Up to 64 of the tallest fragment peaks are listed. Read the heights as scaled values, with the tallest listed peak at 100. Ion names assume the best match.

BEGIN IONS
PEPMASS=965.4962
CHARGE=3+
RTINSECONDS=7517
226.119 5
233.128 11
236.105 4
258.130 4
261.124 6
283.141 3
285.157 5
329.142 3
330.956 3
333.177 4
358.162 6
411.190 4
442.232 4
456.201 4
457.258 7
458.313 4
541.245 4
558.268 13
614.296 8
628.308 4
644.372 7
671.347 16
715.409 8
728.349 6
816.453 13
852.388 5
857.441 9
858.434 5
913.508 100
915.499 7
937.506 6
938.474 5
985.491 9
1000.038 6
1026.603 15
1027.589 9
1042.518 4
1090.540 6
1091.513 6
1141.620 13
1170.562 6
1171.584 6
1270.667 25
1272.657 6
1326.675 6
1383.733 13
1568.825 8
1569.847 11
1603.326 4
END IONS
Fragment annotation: 458.313 -> y4, 644.372 -> y6, 715.409 -> y7, 816.453 -> y8, 913.508 -> y9, 457.258 -> y9(2+), 1026.603 -> y10, 1141.620 -> y11, 1270.667 -> y12, 1383.733 -> y13, 1568.825 -> y15, 558.268 -> b4, 671.347 -> b5, 857.441 -> b6, 985.491 -> b8, 1042.518 -> b9, 1170.562 -> b10, 614.296 -> b11(2+), 1326.675 -> b12, 1090.540 -> b20(2+), 541.245 -> b4-NH3, 285.157 -> internal-QGV, 358.162 -> internal-IED
First choice: (cam)-AWKDIWGAGQGVGQIEDIPTAGEIVAR (confidence 0.45) or AWK(cam)DIWGAGQGVGQIEDIPTAGEIVAR (confidence 0.25)
Same sequence; the site is what is uncertain.
Measured neutral mass: 2893.467 Da

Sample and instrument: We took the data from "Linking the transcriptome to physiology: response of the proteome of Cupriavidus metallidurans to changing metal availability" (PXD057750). The sample was obtained from Cupriavidus metallidurans CH34. Conditions of this sample: medium: Tris-buffered mineral salt medium with sodium gluconate. Proteins were digested with trypsin. Tandem mass spectra were obtained on Orbitrap Exploris 480 by means of HCD fragmentation.